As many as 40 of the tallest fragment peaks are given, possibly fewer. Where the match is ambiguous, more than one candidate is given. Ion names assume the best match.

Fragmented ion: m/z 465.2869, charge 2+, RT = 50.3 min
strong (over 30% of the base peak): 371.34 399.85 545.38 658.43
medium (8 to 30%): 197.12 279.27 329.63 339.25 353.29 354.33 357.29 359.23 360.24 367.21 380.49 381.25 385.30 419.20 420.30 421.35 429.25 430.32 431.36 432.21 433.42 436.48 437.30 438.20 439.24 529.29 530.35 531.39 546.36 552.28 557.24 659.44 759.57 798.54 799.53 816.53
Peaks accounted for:
357.29 a4+
367.21 b4-H2O+
371.34 y7-H2O++
380.49 y7++
385.30 b4+
399.85 y8-H2O++
430.32 y4+
431.36 y4+ 13C
529.29 a6+
545.38 y5+
546.36 y5+ 13C
557.24 b6+
658.43 y6+
659.44 y6+ 13C
759.57 y7+
798.54 y8-H2O+
816.53 y8+
Candidate peptides: {"LGTIDGILK": 0.99}
Formula: C42H76N10O13
Theoretical neutral mass: 928.5593 Da
Bond coverage: 6 of 8
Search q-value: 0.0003
Residues the ladder does not order: I7-K9

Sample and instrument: Sample: Trypanosoma cruzi Dm28c. Sample details: strain: Dm28c; genotype: wild type. Proteins were cut into peptides with trypsin. Instrument of acquisition: LTQ Orbitrap XL ETD. Low-resolution MS/MS; allow 0.5 m/z on fragment masses.